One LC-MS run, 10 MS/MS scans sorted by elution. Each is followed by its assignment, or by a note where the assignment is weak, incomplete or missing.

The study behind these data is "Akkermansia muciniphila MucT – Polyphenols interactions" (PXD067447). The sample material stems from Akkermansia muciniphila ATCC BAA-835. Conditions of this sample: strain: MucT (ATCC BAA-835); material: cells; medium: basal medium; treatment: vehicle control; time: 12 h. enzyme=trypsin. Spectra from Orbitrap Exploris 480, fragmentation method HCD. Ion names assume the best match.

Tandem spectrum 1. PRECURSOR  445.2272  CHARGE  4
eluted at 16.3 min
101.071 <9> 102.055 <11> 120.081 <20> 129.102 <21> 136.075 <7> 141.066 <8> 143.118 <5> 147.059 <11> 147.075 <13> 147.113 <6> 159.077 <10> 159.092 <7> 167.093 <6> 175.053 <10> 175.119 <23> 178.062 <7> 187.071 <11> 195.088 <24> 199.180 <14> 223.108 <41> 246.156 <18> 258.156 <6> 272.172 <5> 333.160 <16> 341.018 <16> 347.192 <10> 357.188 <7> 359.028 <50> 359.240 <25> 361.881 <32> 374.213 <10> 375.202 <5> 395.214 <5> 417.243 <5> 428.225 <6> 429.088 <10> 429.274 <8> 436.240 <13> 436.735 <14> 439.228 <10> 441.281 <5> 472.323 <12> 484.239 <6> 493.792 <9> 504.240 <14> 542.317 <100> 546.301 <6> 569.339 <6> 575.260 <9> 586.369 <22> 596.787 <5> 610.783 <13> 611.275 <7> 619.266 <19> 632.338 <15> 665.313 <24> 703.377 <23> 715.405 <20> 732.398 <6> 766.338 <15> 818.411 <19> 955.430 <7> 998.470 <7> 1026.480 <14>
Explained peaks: [(175.119, "y1 +R"), (246.156, "y2 +A"), (374.213, "y3 +Q"), (195.088, "b2 +GH"), (575.260, "b10^2+"), (610.783, "b11^2+ +A"), (357.188, "y3-NH3"), (428.225, "y4-NH3"), (167.093, "a2"), (101.071, "imm Q"), (159.092, "imm W")]
Shortlist:
#1 GHPSAQWRDNALAQAR 0.90
Precursor error: +1.6 ppm; Matched intensity: 14%; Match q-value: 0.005
Likely also present: ACENIIAR/2 at m/z 445.23, with b2 175.053, y3 359.240, y4 472.323, y5 586.369, y6 715.405

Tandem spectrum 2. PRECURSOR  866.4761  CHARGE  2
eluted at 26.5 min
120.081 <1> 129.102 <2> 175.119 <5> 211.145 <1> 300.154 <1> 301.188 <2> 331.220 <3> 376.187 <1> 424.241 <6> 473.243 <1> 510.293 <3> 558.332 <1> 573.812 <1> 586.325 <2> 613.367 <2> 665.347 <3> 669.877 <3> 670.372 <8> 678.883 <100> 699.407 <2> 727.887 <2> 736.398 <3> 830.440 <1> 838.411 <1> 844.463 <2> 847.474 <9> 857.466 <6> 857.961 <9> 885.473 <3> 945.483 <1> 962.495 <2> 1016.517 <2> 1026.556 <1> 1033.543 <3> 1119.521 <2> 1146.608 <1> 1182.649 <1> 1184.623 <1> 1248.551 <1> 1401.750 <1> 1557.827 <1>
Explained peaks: [(175.119, "y1 +R"), (331.220, "y2 +R"), (847.474, "y7"), (424.241, "y7^2+"), (962.495, "y8 +D"), (1033.543, "y9 +A"), (573.812, "y10^2+ +I"), (678.883, "y12^2+ +PL"), (736.398, "y13^2+ +D"), (376.187, "b3 +LFD"), (473.243, "b4 +P"), (586.325, "b5 +L"), (699.407, "b6 +I"), (885.473, "b8 +AD"), (1557.827, "b14"), (830.440, "y7-NH3"), (945.483, "y8-NH3"), (1016.517, "y9-NH3"), (669.877, "y12-H2O^2+"), (670.372, "y12-NH3^2+"), (727.887, "y13-NH3^2+"), (558.332, "a5"), (857.466, "p-H2O^2+"), (857.961, "p-NH3^2+"), (211.145, "int(PL)"), (300.154, "int(IAD)"), (301.188, "int(AKT)"), (510.293, "int(PLIAD)"), (120.081, "imm F")]
Shortlist:
#1 LFDPLIADAKTSERR 0.99
Precursor error: +3.5 ppm; Matched intensity: 91%; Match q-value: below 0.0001

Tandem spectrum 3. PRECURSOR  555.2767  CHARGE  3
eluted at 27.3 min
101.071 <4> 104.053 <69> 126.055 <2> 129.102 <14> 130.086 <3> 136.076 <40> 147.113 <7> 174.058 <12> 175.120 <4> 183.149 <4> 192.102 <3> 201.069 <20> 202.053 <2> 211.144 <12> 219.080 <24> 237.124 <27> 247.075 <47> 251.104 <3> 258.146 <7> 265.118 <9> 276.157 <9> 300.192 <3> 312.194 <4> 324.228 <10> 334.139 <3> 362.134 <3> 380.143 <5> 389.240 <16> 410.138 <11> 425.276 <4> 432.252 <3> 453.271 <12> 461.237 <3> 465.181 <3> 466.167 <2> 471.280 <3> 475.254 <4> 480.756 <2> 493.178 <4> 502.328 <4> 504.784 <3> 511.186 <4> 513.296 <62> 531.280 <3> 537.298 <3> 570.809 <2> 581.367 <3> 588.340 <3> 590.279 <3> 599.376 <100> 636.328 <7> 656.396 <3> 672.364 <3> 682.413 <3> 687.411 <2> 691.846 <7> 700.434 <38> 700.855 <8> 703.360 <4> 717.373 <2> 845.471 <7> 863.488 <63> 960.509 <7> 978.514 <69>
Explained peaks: [(175.120, "y1 +R"), (513.296, "y9^2+"), (570.809, "y10^2+ +D"), (636.328, "y11^2+ +M"), (265.118, "b2 +TY"), (504.784, "y9-NH3^2+"), (691.846, "y12-NH3^2+"), (237.124, "a2"), (101.071, "imm Q"), (104.053, "imm M"), (136.076, "imm Y")]
Shortlist:
#1 TYQMDPGNIREALR 0.90
Precursor error: -3.9 ppm; Matched intensity: 28%; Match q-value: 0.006
Likely also present: MDYTPLIEK/2 at m/z 555.28, with y1 147.113, b2 247.075, y2 276.157, y3 389.240, b3 410.138, b4 511.186, y5 599.376, y7 863.488, y8 978.514

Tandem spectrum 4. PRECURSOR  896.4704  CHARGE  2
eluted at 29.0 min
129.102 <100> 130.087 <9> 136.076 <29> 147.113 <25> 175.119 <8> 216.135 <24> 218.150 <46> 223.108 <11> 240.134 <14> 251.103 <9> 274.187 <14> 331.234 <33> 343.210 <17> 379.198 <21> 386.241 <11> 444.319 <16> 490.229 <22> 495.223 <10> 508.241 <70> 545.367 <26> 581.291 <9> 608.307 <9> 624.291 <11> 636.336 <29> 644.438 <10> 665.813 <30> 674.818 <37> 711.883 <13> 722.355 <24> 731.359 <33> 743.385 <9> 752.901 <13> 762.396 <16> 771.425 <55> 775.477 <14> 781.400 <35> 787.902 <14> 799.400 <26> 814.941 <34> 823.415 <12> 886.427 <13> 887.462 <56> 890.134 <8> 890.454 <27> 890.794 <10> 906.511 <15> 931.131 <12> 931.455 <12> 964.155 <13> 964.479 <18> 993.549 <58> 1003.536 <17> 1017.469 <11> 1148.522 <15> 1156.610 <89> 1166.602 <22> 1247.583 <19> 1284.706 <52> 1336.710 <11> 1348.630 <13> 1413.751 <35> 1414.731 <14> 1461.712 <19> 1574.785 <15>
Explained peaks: [(147.113, "y1 +K"), (218.150, "y2 +A"), (331.234, "y3 +L"), (444.319, "y4 +L"), (545.367, "y5 +T"), (644.438, "y6 +V"), (775.477, "y7 +M"), (906.511, "y8 +M"), (993.549, "y9 +S"), (1156.610, "y10 +Y"), (1284.706, "y11 +K"), (1413.751, "y12 +E"), (771.425, "y13^2+ +K"), (814.941, "y14^2+ +S"), (251.103, "b2 +YS"), (379.198, "b3 +K"), (508.241, "b4 +E"), (636.336, "b5 +K"), (799.400, "b6 +Y"), (886.427, "b7 +S"), (1017.469, "b8 +M"), (1148.522, "b9 +M"), (1247.583, "b10 +V"), (624.291, "b10^2+"), (1348.630, "b11 +T"), (674.818, "b11^2+"), (1461.712, "b12 +L"), (731.359, "b12^2+"), (1574.785, "b13 +L"), (787.902, "b13^2+"), (823.415, "b14^2+ +A"), (129.102, "y1-H2O"), (130.087, "y1-NH3"), (490.229, "b4-H2O"), (665.813, "b11-H2O^2+"), (722.355, "b12-H2O^2+"), (223.108, "a2"), (887.462, "p-H2O^2+"), (216.135, "int(SK)"), (386.241, "int(KEK)"), (136.076, "imm Y")]
Shortlist:
#1 YSKEKYSMMVTLLAK 0.99
Precursor error: -2.7 ppm; Matched intensity: 78%; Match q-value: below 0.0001

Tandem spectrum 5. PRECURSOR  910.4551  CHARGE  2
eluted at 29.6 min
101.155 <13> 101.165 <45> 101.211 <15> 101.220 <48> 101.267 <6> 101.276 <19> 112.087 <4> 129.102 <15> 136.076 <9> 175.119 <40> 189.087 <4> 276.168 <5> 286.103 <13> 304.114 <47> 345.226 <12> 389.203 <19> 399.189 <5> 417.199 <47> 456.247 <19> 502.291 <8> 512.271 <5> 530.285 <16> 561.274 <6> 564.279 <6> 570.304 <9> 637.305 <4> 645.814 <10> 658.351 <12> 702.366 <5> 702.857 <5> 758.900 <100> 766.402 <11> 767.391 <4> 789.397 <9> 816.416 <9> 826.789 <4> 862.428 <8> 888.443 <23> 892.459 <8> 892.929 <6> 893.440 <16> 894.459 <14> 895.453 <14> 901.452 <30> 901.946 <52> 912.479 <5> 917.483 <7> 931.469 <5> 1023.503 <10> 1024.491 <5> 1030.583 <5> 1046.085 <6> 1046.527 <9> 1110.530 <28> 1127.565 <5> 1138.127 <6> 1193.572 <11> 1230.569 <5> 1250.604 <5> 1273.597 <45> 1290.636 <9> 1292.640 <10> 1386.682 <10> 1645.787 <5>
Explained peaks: [(175.119, "y1 +R"), (276.168, "y2 +T"), (570.304, "y4 +FF"), (456.247, "y7^2+ +QGR"), (1127.565, "y9 +SE"), (564.279, "y9^2+"), (1290.636, "y10 +Y"), (645.814, "y10^2+"), (702.366, "y11^2+ +I"), (758.900, "y12^2+ +L"), (816.416, "y13^2+ +D"), (189.087, "b2 +ST"), (304.114, "b3 +D"), (417.199, "b4 +L"), (530.285, "b5 +I"), (1250.604, "b11"), (1645.787, "b14 +FFT"), (766.402, "y6-NH3"), (894.459, "y7-NH3"), (1023.503, "y8-NH3"), (1110.530, "y9-NH3"), (1273.597, "y10-NH3"), (637.305, "y10-NH3^2+"), (1386.682, "y11-NH3"), (286.103, "b3-H2O"), (399.189, "b4-H2O"), (512.271, "b5-H2O"), (389.203, "a4"), (502.291, "a5"), (901.452, "p-H2O^2+"), (901.946, "p-NH3^2+"), (112.087, "imm R-NH3"), (136.076, "imm Y")]
Shortlist:
#1 STDLIYSEQGRFFTR 0.99
Precursor error: +3.1 ppm; Matched intensity: 63%; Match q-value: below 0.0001

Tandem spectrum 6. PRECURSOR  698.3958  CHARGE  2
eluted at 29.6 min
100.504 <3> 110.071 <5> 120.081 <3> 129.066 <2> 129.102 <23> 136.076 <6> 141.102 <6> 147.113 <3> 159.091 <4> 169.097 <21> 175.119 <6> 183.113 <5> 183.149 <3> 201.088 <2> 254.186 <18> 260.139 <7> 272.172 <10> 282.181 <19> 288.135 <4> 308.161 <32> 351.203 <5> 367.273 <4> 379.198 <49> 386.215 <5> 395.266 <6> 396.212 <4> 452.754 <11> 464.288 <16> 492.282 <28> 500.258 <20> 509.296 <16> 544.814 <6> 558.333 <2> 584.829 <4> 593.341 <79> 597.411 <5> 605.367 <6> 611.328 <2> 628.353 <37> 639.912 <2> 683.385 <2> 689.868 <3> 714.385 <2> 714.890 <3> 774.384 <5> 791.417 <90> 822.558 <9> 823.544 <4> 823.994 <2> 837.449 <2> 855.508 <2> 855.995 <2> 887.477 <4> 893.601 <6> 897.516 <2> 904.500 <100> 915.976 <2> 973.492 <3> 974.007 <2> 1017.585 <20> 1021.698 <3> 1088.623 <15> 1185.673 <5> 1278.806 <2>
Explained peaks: [(175.119, "y1 +R"), (272.172, "y2 +P"), (386.215, "y3 +N"), (500.258, "y4 +N"), (628.353, "y5 +K"), (791.417, "y6 +Y"), (396.212, "y6^2+"), (904.500, "y7 +L"), (452.754, "y7^2+"), (1017.585, "y8 +I"), (509.296, "y8^2+"), (1088.623, "y9 +A"), (544.814, "y9^2+"), (1185.673, "y10 +P"), (593.341, "y10^2+"), (308.161, "b3 +[-17.0265]-QVP"), (379.198, "b4 +A"), (492.282, "b5 +I"), (605.367, "b6 +L"), (774.384, "y6-NH3"), (887.477, "y7-NH3"), (584.829, "y10-NH3^2+"), (183.113, "a2"), (351.203, "a4"), (464.288, "a5"), (141.102, "int(PA-CO)"), (169.097, "int(PA)"), (282.181, "int(PAI)"), (395.266, "int(PAIL)"), (136.076, "imm Y")]
Shortlist:
#1 [-17.0265]-QVPAILYKNNPR 0.99
Precursor error: +7.2 ppm; Matched intensity: 81%; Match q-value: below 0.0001

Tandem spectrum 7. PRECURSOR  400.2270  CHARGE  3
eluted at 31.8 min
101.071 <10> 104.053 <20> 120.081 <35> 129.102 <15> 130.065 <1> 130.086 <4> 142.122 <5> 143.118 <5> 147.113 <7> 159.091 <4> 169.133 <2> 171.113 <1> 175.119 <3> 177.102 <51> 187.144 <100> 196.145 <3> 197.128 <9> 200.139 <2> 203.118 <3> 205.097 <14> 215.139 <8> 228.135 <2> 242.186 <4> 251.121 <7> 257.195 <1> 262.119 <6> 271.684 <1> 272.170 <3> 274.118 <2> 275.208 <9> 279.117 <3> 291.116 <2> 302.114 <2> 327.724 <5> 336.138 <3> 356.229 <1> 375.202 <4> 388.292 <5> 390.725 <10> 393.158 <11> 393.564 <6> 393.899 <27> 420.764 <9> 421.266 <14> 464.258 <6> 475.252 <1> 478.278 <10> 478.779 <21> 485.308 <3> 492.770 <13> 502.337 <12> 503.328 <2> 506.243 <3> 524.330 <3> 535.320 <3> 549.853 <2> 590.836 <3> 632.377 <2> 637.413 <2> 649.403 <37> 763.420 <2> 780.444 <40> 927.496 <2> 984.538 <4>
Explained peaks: [(147.113, "y1 +K"), (275.208, "y2 +K"), (388.292, "y3 +L"), (502.337, "y4 +N"), (649.403, "y5 +F"), (780.444, "y6 +M"), (390.725, "y6^2+"), (464.258, "y7^2+ +F"), (984.538, "y8 +G"), (492.770, "y8^2+"), (215.139, "b2 +TI"), (129.102, "y1-H2O"), (130.086, "y1-NH3"), (257.195, "y2-H2O"), (485.308, "y4-NH3"), (632.377, "y5-NH3"), (763.420, "y6-NH3"), (197.128, "b2-H2O"), (187.144, "a2"), (143.118, "int(IG-CO)"), (171.113, "int(IG)"), (177.102, "int(GF-CO)"), (200.139, "int(NL-CO)"), (205.097, "int(GF)"), (228.135, "int(NL)"), (242.186, "int(LK)"), (251.121, "int(FM-CO)"), (262.119, "int(FN)"), (279.117, "int(FM)"), (336.138, "int(GFM)"), (356.229, "int(NLK)"), (375.202, "int(FNL)"), (393.158, "int(MFN)"), (506.243, "int(MFNL)"), (104.053, "imm M"), (120.081, "imm F")]
Shortlist:
#1 TIGFMFNLKK 0.99
Precursor error: +1.0 ppm; Matched intensity: 75%; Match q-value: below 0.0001

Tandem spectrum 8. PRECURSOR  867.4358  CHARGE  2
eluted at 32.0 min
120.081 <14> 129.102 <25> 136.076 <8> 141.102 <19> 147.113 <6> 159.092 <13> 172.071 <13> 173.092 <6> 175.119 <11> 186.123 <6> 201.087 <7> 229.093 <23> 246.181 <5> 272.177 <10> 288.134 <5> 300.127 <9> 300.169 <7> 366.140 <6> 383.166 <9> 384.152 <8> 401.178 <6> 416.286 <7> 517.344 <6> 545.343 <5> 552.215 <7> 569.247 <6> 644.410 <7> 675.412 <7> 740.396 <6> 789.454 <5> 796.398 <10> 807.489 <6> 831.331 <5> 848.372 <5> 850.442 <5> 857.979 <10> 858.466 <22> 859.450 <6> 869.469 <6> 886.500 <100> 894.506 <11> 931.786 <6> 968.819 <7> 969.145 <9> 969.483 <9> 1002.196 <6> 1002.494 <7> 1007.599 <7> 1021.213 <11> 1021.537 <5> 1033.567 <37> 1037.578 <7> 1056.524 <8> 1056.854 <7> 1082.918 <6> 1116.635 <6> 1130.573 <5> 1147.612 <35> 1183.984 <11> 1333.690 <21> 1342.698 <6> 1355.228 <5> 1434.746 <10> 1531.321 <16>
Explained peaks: [(147.113, "y1 +K"), (246.181, "y2 +V"), (416.286, "y4 +GL"), (675.412, "y7 +GTT"), (789.454, "y8 +N"), (886.500, "y9 +P"), (1033.567, "y10 +F"), (1147.612, "y11 +N"), (1333.690, "y12 +W"), (1434.746, "y13 +T"), (172.071, "b2 +NG"), (229.093, "b3 +G"), (300.127, "b4 +A"), (401.178, "b5 +T"), (848.372, "b8 +WNF"), (129.102, "y1-H2O"), (869.469, "y9-NH3"), (1130.573, "y11-NH3"), (383.166, "b5-H2O"), (384.152, "b5-NH3"), (569.247, "b6-H2O"), (831.331, "b8-NH3"), (173.092, "int(AT)"), (288.134, "int(TW)"), (120.081, "imm F"), (159.092, "imm W")]
Shortlist:
#1 NGGATWNFPNGTTGLVK 0.99
Precursor error: +2.2 ppm; Matched intensity: 56%; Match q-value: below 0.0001
Likely also present: IWATDTVTTTGKPAALTLKPDRNEIKGDGYDLSYVTVAVR/5 at m/z 868.06, with y1 175.119, b2 300.169, y5 545.343, y6 644.410, y8 894.506, y12 1342.698

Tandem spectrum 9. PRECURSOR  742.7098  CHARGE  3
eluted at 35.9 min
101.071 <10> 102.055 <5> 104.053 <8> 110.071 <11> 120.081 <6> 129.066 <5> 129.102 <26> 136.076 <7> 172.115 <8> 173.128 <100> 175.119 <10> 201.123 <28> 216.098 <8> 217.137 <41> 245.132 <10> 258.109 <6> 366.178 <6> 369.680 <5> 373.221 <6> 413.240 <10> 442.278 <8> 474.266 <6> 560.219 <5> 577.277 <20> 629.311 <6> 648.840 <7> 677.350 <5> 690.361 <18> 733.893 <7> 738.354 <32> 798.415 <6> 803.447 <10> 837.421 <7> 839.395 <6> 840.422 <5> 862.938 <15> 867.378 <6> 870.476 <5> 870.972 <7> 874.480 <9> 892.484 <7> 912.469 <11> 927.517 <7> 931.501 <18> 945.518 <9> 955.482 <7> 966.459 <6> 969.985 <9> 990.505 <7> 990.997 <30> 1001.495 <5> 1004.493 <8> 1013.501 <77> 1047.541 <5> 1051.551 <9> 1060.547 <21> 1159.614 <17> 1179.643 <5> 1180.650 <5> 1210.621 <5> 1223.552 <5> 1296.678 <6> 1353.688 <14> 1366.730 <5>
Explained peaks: [(175.119, "y1 +R"), (373.221, "y3 +PT"), (474.266, "y4 +T"), (577.277, "y5 +C"), (690.361, "y6 +L"), (803.447, "y7 +L"), (874.480, "y8 +A"), (945.518, "y9 +A"), (1060.547, "y10 +D"), (1159.614, "y11 +V"), (1296.678, "y12 +H"), (648.840, "y12^2+"), (1353.688, "y13 +G"), (677.350, "y13^2+"), (733.893, "y14^2+ +L"), (798.415, "y15^2+ +E"), (862.938, "y16^2+ +E"), (912.469, "y17^2+ +V"), (969.985, "y18^2+ +D"), (1013.501, "y19^2+ +S"), (201.123, "b2 +TV"), (927.517, "y9-H2O"), (1004.493, "y19-H2O^2+"), (173.128, "a2"), (258.109, "int(DAA)"), (102.055, "imm E"), (110.071, "imm H")]
Shortlist:
#1 TVSDVEELGHVDAALLCTPTR 0.99
Precursor error: +3.5 ppm; Matched intensity: 56%; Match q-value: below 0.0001
Likely also present: MIAADEDIWKTLVPEEAHR/3 at m/z 742.04, with b2 245.132, y6 738.354, y7 837.421, y9 1051.551, y10 1179.643

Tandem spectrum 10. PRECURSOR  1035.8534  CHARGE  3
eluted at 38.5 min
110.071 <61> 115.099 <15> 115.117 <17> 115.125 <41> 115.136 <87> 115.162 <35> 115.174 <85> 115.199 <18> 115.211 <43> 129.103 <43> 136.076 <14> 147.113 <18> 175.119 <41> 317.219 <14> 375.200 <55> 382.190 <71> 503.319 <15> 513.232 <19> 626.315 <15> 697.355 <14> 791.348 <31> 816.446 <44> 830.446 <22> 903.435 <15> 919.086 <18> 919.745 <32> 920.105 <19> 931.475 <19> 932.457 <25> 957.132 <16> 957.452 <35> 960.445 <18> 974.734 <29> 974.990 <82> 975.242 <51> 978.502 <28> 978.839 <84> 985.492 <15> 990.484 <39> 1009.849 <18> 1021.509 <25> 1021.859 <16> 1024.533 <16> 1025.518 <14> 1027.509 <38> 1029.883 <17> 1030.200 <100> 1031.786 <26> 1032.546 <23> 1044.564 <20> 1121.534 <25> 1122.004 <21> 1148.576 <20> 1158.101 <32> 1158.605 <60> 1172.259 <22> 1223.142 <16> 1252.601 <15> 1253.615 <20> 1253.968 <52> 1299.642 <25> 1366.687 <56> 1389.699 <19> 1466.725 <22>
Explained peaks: [(175.119, "y1 +R"), (375.200, "y3 +AE"), (830.446, "y15^2+"), (1158.101, "y22^2+"), (978.502, "y26^3+"), (791.348, "b6"), (960.445, "b17^2+"), (978.839, "y26^3+ isotope"), (1158.605, "y22^2+ isotope")]
Shortlist:
#1 GDRWFEPTAGSLEAMRDLKLVAATDAER 0.60
Likely also present: MLHMLASHYVSRDMPAQAAEVYHDLVKLDPTDSVAVK/4 at m/z 1035.27, with y1 147.113, y3 317.219, b3 382.190, y5 503.319, b4 513.232, b5 626.315, b6 697.355, y8 816.446, y9 931.475, y10 1044.564